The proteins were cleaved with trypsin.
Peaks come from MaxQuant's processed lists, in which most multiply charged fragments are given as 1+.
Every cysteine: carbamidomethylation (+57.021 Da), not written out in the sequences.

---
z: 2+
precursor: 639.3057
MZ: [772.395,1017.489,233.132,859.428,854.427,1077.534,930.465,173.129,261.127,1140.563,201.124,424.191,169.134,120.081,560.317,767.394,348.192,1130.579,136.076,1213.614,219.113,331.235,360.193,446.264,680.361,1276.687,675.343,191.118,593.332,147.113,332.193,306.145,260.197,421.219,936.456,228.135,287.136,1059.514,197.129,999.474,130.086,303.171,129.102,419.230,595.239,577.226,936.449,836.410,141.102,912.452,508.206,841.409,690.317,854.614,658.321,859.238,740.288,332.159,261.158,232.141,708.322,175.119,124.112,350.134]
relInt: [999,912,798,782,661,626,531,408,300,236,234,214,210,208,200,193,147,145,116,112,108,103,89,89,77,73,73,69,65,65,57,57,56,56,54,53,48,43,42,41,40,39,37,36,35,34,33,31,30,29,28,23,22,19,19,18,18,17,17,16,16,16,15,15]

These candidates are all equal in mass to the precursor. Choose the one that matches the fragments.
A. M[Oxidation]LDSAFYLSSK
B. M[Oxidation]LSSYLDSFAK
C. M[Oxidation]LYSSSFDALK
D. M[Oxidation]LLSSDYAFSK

Candidate C, M[Oxidation]LYSSSFDALK. The b and y ions that match come to 4 for A, 6 for B, 12 for C and 4 for D.

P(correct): 99%
What each peak is: 147.113 = y1, 260.197 = y2, 331.235 = y3, 446.264 = y4, 593.332 = y5, 680.361 = y6, 767.394 = y7, 854.427 = y8, 1017.489 = y9, 1130.579 = y10, 261.127 = b2, 424.191 = b3, 129.102 = y1-H2O, 130.086 = y1-NH3, 836.410 = y8-H2O, 999.474 = y9-H2O, 197.129 = b2-CH4SO, 360.193 = b3-CH4SO, 233.132 = a2, 350.134 = SFD internal, 120.081 = imm. F, 136.076 = imm. Y